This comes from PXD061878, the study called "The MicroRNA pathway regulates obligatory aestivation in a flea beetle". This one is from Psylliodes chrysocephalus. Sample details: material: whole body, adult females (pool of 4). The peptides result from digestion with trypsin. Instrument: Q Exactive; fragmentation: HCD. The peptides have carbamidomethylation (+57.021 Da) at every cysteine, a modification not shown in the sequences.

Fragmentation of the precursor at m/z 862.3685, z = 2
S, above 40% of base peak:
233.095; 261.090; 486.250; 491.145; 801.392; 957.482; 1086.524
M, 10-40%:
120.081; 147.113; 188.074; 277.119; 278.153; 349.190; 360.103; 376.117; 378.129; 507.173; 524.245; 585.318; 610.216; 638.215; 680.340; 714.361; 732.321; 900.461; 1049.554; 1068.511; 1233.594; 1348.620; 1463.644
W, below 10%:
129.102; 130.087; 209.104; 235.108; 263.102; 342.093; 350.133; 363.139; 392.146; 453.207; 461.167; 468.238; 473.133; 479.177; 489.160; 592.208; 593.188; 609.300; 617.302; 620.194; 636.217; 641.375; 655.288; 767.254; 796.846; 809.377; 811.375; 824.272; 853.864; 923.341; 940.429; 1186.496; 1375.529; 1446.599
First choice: MEDDFEGVSEVHAMK
Posterior probability: 99%
PTMs: none
Calculated monoisotopic mass: 1722.7229 Da
Mass error: -0.3 ppm
Intensity explained: 84%
Bond coverage: 14 of 14
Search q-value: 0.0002
Protein match: Serpin domain-containing protein (PSYICH_LOCUS5996, A0A9P0CN97)
Protein positions: 262-276
Precursor neutral mass: 1722.722 Da
Residues whose order the peaks leave open: none
Peak assignments:
y1 147.113
y2 278.153
y3 349.190
y4 486.250
y5 585.318
y6 714.361
y7 801.392
y8 900.461
y9 957.482
y10 1086.524
y11 1233.594
y11++ 617.302
y12 1348.620
y13 1463.644
y13++ 732.321
y14++ 796.846
b2 261.090
b3 376.117
b4 491.145
b5 638.215
b6 767.254
b7 824.272
b8 923.341
y1-H2O 129.102
y1-NH3 130.087
y4-H2O 468.238
y10-H2O 1068.511
b4-H2O 473.133
a2 233.095
a5 610.216
int(HA) 209.104
int(DF-CO) 235.108
int(DF) 263.102
int(FE) 277.119
int(EDD-H2O) 342.093
int(EDD) 360.103
int(DDF) 378.129
int(DFE) 392.146
int(SEVH) 453.207
int(EDDF) 507.173
immonium F 120.081